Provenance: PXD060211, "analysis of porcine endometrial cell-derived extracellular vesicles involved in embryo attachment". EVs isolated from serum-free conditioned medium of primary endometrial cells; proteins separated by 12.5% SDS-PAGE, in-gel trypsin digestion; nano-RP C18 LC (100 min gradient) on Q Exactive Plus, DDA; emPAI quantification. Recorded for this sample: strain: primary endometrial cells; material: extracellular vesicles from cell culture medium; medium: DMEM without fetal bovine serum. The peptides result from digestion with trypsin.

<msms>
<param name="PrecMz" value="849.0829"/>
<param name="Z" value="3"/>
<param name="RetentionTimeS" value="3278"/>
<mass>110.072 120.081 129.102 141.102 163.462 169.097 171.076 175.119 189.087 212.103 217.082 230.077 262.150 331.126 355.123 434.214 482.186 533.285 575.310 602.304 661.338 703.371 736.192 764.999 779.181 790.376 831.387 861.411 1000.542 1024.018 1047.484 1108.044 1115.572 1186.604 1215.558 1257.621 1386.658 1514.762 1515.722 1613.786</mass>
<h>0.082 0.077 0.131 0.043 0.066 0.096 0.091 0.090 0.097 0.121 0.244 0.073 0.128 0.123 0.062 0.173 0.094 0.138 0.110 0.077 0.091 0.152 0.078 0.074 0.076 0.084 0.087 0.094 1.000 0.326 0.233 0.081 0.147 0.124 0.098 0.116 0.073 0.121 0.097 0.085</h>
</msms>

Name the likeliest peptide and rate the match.
TDNPAPAAGHVQEAADPSLQALESR 0.99

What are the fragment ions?
* 175.119 = y1
* 262.150 = y2
* 575.310 = y5
* 703.371 = y6
* 1000.542 = y9
* 1115.572 = y10
* 1186.604 = y11
* 1257.621 = y12
* 1514.762 = y14
* 1613.786 = y15
* 1024.018 = y20++
* 1108.044 = y22++
* 217.082 = b2
* 331.126 = b3
* 482.186 = b5-NH3
* 189.087 = a2
* 141.102 = int PA-CO
* 169.097 = int PA
* 212.103 = int NP
* 230.077 = int DN
* 434.214 = int PAAGH
* 533.285 = int PAAGHV
* 110.072 = imm(H)

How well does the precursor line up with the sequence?
Against the calculated m/z of 849.0808, the error is +2.5 ppm.